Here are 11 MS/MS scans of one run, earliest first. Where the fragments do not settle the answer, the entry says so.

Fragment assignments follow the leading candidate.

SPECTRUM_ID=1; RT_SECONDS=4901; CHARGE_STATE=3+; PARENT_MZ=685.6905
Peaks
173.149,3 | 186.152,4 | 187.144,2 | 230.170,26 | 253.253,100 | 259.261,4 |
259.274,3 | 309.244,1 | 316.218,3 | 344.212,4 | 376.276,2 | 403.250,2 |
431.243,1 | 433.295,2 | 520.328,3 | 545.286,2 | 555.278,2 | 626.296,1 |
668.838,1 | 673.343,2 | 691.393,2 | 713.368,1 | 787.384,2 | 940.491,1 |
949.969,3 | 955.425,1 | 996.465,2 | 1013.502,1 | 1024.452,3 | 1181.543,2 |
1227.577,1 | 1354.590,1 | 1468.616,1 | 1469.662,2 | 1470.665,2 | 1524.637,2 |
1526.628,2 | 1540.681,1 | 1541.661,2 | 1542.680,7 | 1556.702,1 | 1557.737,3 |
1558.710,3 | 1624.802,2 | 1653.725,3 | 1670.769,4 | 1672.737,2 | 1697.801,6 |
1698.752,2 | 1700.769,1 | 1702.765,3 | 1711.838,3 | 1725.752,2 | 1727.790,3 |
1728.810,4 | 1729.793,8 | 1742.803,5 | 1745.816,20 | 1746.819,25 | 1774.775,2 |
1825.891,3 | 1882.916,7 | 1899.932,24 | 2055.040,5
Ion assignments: none made
Suggested sequence: unknown

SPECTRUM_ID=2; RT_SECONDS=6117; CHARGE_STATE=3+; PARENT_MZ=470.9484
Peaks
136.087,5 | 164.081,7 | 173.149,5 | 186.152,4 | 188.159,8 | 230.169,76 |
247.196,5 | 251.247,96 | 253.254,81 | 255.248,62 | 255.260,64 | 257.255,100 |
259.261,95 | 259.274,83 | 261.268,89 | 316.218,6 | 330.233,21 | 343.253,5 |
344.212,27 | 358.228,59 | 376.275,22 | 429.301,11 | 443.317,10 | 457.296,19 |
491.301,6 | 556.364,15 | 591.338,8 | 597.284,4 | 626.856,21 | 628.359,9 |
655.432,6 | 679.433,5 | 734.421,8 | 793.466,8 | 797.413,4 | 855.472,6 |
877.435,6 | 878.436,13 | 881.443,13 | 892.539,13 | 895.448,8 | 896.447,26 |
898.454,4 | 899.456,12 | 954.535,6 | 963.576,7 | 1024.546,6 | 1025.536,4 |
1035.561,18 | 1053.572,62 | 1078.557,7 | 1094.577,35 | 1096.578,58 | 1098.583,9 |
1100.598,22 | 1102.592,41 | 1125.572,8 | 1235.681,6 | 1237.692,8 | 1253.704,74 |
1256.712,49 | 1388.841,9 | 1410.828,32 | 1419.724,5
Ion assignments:
- 376.275: y1
- 855.472: y6
- 954.535: y7
- 344.212: b1
- 457.296: b2
- 556.364: b3
- 655.432: b4
- 1035.561: b8
- 316.218: a1
- 429.301: a2
- 1410.828: prec
- 230.169: tag ion
Suggested sequence: (+229.16)-NIVVGSVDK(+229.16), carrying a sodium ion in place of a proton (+21.982 Da) at an undetermined site
How sure: 0.40
Other possibilities: something else, 0.60

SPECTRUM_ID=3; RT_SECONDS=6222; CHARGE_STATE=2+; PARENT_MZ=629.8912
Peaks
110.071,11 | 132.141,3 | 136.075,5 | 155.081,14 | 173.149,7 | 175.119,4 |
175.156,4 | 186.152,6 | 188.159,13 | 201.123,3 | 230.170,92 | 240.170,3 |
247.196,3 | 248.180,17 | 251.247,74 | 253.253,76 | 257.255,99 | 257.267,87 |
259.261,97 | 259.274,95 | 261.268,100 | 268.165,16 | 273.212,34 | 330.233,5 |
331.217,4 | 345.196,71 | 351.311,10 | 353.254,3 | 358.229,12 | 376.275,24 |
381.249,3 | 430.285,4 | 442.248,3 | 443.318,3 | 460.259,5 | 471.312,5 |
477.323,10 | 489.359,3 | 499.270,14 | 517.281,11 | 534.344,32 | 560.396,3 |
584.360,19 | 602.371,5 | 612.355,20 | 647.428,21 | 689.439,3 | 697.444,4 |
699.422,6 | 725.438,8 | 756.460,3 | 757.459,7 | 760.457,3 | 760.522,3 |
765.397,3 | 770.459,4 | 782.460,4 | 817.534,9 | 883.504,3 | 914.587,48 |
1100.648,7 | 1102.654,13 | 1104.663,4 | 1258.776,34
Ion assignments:
- 376.275: y1
- 477.323: y2
- 534.344: y3
- 647.428: y4
- 817.534: y6
- 914.587: y7
- 345.196: b1
- 442.248: b2
- 499.270: b3
- 612.355: b4
- 725.438: b5
- 782.460: b6
- 883.504: b7
- 584.360: a4
- 697.444: a5
- 1258.776: prec
- 268.165: internal PGL
- 381.249: internal PGLL
- 230.170: tag ion
Suggested sequence: (+229.16)-DPGLLGTK(+229.16)
How sure: 0.99
Monoisotopic mass: 1257.7698 Da | Backbone bonds with an ion: 7 of 7

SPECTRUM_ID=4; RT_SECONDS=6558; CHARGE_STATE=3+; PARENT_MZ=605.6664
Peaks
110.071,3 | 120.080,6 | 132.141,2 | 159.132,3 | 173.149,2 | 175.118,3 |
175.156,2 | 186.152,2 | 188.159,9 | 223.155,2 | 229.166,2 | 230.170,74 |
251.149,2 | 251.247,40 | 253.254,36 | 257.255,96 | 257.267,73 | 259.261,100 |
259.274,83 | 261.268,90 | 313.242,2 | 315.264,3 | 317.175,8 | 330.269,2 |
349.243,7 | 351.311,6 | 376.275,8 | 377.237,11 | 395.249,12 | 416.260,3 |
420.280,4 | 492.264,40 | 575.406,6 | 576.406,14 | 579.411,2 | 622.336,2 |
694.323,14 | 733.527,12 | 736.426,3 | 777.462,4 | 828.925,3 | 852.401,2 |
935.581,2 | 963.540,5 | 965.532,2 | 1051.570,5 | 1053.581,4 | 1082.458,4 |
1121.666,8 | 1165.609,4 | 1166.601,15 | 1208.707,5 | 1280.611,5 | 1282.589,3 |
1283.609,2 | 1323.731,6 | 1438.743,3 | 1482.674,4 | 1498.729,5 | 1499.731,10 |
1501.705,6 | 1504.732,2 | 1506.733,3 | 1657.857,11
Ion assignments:
- 376.275: y1
- 733.527: y2
- 935.581: y4
- 1121.666: y5
- 1323.731: y7
- 1438.743: y8
- 377.237: b1
- 492.264: b2
- 694.323: b4
- 1082.458: b7
- 349.243: a1
- 120.080: imm(F)
- 230.170: tag ion
Suggested sequence: (+229.16)-FN(+0.98)SDWSDK(+229.16)K(+229.16)
How sure: 0.75
Other possibilities: something else, 0.25

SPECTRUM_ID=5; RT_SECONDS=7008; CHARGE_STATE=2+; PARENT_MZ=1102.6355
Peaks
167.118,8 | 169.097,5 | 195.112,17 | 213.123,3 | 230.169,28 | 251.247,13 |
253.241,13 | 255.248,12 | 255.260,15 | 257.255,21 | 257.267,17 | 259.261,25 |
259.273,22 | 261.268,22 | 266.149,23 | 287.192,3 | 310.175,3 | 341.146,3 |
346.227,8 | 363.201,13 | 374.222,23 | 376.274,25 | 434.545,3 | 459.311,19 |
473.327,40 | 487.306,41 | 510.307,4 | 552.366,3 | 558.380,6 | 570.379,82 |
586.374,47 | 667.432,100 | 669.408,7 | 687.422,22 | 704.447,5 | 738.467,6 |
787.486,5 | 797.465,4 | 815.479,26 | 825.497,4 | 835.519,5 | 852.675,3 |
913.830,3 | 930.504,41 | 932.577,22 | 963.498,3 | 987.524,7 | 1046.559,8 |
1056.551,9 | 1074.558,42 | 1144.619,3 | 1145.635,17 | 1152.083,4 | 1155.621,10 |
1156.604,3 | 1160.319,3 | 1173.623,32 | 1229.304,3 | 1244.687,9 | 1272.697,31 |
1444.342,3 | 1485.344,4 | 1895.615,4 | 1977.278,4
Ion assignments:
- 376.274: y1
- 473.327: y2
- 570.379: y3
- 667.432: y4
- 738.467: y5
- 835.519: y6
- 932.577: y7
- 287.192: b1
- 374.222: b2
- 487.306: b3
- 586.374: b4
- 687.422: b5
- 815.479: b6
- 930.504: b7
- 987.524: b8
- 1074.558: b9
- 1173.623: b10
- 1272.697: b11
- 552.366: y3-H2O
- 669.408: b5-H2O
- 797.465: b6-H2O
- 1056.551: b9-H2O
- 1155.621: b10-H2O
- 1156.604: b10-NH3
- 346.227: a2
- 459.311: a3
- 558.380: a4
- 787.486: a6
- 1046.559: a9
- 1145.635: a10
- 167.118: internal PP-CO
- 169.097: internal PA
- 195.112: internal PP
- 266.149: internal PPA
- 363.201: internal PPAP
- 230.169: tag ion
Suggested sequence: (+229.16)-GSIVTQN(+0.98)GSVVPPAPPPK(+229.16)
How sure: 0.99
Monoisotopic mass: 2203.2618 Da | Backbone bonds with an ion: 17 of 17

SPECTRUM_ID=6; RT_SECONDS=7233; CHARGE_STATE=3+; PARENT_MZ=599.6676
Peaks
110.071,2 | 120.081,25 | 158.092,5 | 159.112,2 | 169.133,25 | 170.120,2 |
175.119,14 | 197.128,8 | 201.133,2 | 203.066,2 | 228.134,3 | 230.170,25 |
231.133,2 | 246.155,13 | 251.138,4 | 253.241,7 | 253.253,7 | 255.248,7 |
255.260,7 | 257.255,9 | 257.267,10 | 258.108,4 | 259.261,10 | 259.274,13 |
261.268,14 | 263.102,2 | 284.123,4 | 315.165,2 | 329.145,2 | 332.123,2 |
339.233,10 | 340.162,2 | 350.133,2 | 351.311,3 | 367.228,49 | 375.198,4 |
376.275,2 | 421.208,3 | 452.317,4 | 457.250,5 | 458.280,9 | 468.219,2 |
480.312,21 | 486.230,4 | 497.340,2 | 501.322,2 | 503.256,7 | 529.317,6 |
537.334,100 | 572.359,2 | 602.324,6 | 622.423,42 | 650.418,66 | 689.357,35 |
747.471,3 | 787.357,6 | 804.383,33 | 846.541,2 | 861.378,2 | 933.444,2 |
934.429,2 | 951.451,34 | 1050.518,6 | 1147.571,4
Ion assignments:
- 175.119: y1
- 246.155: y2
- 375.198: y3
- 503.256: y4
- 602.324: y5
- 689.357: y6
- 804.383: y7
- 951.451: y8
- 1050.518: y9
- 1147.571: y10
- 367.228: b1
- 480.312: b2
- 537.334: b3
- 650.418: b4
- 747.471: b5
- 846.541: b6
- 158.092: y1-NH3
- 486.230: y4-NH3
- 787.357: y7-NH3
- 933.444: y8-H2O
- 934.429: y8-NH3
- 339.233: a1
- 452.317: a2
- 622.423: a4
- 169.133: internal PV-CO
- 197.128: internal PV
- 203.066: internal N(+0.98)S
- 228.134: internal VQ
- 258.108: internal QE
- 263.102: internal FN(+0.98)
- 315.165: internal SVQ
- 329.145: internal QEA
- 332.123: internal FN(+0.98)S-H2O
- 350.133: internal FN(+0.98)S
- 110.071: imm(H)
- 120.081: imm(F)
- 230.170: tag ion
Suggested sequence: (+229.16)-HLGLPVFN(+0.98)SVQEAR
How sure: 0.99
Monoisotopic mass: 1795.9784 Da | Backbone bonds with an ion: 13 of 13

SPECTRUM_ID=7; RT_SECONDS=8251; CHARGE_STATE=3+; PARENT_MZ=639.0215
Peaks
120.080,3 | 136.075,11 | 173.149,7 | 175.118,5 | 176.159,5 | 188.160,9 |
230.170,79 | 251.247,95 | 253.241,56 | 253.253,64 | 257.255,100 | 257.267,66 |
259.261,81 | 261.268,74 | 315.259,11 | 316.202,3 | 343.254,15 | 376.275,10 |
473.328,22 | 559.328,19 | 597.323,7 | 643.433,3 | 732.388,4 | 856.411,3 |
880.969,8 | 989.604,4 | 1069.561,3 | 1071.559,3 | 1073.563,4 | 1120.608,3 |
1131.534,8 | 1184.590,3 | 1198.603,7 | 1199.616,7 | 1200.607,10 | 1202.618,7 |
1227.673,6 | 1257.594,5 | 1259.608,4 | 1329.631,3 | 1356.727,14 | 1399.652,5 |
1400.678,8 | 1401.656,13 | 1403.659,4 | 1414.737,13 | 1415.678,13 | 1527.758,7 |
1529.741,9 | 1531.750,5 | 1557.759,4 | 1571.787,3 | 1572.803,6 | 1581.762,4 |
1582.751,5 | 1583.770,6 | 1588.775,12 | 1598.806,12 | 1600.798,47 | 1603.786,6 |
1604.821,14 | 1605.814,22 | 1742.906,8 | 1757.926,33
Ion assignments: none made
Suggested sequence: unidentified

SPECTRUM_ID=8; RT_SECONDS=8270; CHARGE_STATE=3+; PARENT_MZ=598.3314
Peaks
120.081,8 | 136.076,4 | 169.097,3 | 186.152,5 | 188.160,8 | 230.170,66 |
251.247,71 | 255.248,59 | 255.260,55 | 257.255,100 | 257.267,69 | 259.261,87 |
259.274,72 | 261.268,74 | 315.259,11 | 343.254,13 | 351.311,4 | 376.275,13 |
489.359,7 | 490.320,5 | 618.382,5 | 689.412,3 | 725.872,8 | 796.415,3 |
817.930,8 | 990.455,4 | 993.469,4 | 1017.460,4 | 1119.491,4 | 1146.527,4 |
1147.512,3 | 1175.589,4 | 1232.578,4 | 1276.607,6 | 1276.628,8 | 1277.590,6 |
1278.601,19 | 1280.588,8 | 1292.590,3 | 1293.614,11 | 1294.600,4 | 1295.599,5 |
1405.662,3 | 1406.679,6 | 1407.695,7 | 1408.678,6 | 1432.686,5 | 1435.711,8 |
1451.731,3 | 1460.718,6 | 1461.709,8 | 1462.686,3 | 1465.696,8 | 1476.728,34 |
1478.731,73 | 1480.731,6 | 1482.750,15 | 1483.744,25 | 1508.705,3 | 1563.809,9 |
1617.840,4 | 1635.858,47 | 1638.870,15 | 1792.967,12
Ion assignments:
- 376.275: y1
- 489.359: y2
- 725.872: y10^2
- 343.254: b1
- 490.320: b2
- 618.382: b3
- 689.412: b4
- 1175.589: b8
- 315.259: a1
- 120.081: imm(F)
- 136.076: imm(Y)
- 230.170: tag ion
Suggested sequence: (+229.16)-LFQAAYTEEIK(+229.16) with a sodium ion in place of a proton (+21.982 Da) (unlocalised)
How sure: 0.40
Other possibilities: something else, 0.60

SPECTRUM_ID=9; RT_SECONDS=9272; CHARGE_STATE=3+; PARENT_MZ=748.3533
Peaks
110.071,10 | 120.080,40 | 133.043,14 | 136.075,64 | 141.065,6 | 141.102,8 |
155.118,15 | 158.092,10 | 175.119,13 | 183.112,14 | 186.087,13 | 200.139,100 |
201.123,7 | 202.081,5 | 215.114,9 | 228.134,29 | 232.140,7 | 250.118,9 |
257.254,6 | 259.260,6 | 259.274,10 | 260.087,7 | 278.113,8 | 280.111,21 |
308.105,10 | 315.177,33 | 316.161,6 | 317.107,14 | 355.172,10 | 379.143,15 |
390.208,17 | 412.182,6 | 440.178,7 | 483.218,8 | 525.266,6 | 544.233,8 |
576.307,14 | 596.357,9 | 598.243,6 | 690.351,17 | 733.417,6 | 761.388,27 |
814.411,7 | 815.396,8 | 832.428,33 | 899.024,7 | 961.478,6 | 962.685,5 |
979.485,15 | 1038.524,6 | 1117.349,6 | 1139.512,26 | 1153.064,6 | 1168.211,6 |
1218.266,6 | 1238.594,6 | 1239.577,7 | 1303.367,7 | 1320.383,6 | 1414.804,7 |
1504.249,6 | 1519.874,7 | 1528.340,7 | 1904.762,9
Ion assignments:
- 175.119: y1
- 232.140: y2
- 390.208: y4
- 576.307: y6
- 690.351: y7
- 761.388: y8
- 832.428: y9
- 979.485: y10
- 1139.512: y11
- 1238.594: y12
- 228.134: b2
- 544.233: b6
- 158.092: y1-NH3
- 215.114: y2-NH3
- 315.177: y3-H2O
- 316.161: y3-NH3
- 814.411: y9-H2O
- 815.396: y9-NH3
- 961.478: y10-H2O
- 412.182: b5-NH3
- 200.139: a2
- 186.087: internal AN
- 202.081: internal NS
- 250.118: internal NY-CO
- 260.087: internal SGD
- 278.113: internal NY
- 280.111: internal C(+57.02)F-CO
- 308.105: internal C(+57.02)F
- 317.107: internal GSGD
- 379.143: internal C(+57.02)FA
- 120.080: imm(F)
- 133.043: imm(C(cam))
- 136.075: imm(Y)
Suggested sequence: NIGSGDIANYVC(+57.02)FAANSVGTGR
How sure: 0.99
Monoisotopic mass: 2242.0437 Da | Backbone bonds with an ion: 12 of 21

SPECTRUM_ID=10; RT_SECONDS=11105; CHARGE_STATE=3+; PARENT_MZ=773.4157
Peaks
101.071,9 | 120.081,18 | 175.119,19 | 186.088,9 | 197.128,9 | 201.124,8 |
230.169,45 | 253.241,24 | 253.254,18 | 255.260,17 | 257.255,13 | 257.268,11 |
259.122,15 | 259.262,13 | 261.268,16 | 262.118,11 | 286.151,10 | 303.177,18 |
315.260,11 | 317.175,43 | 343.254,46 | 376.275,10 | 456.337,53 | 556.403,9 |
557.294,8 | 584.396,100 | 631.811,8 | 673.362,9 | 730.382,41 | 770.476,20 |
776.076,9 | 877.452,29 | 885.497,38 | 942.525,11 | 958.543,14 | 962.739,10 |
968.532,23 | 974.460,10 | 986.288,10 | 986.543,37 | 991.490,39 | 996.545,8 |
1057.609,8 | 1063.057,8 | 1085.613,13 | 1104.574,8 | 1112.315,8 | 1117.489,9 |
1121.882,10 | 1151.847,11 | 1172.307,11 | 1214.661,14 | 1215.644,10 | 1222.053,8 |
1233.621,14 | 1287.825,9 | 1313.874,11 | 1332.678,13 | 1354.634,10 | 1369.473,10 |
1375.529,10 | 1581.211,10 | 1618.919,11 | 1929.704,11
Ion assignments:
- 175.119: y1
- 303.177: y2
- 673.362: y5
- 730.382: y6
- 877.452: y7
- 991.490: y8
- 1104.574: y9
- 1233.621: y10
- 1332.678: y11
- 343.254: b1
- 456.337: b2
- 584.396: b3
- 770.476: b4
- 885.497: b5
- 986.543: b6
- 1085.613: b7
- 1214.661: b8
- 286.151: y2-NH3
- 974.460: y8-NH3
- 968.532: b6-H2O
- 315.260: a1
- 556.403: a3
- 186.088: internal GQ
- 201.124: internal TV
- 262.118: internal NF
- 101.071: imm(Q)
- 120.081: imm(F)
- 230.169: tag ion
Suggested sequence: (+229.16)-LIQWN(+0.98)TVEINFGQLEQR
How sure: 0.99
Monoisotopic mass: 2317.2269 Da | Backbone bonds with an ion: 14 of 16

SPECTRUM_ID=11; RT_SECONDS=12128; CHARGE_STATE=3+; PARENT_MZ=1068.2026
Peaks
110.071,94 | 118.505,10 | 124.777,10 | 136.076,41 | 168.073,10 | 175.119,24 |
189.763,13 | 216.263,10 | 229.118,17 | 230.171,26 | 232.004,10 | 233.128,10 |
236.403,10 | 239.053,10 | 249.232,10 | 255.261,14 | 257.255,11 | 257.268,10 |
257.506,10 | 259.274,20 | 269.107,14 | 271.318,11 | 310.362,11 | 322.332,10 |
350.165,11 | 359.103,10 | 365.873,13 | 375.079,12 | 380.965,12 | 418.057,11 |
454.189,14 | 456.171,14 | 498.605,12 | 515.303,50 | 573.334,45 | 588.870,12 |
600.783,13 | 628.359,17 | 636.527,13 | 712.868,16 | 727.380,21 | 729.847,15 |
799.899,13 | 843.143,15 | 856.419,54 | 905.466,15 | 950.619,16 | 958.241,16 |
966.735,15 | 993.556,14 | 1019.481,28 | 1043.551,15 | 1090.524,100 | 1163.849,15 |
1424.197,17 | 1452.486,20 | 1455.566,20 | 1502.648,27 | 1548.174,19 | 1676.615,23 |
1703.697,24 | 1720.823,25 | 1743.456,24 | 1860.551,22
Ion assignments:
- 175.119: y1
- 573.334: y5
- 515.303: b3
- 727.380: b5
- 856.419: b6
- 1019.481: b7
- 1090.524: b8
- 1043.551: y9-H2O
- 110.071: imm(H)
- 136.076: imm(Y)
- 230.171: tag ion
Suggested sequence: (+229.16)-LGDPDEYAHMVQTIVENPYLN(+0.98)GEVIR
How sure: 0.70
Other possibilities: something else, 0.30

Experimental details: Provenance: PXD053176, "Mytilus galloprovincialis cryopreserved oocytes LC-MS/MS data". The origin of the sample is Mytilus galloprovincialis. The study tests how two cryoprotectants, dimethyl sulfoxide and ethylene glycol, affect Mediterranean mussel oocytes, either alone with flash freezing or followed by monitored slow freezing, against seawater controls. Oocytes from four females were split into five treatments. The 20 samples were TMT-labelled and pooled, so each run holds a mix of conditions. The sample: material: oocytes; multiplexed conditions: seawater control, DMSO 1.5 M, ethylene glycol 1.5 M, each cryoprotectant with flash freezing or monitored slow freezing; fraction: 5. Peptides were produced with trypsin as the protease. MS used: LTQ Orbitrap Elite.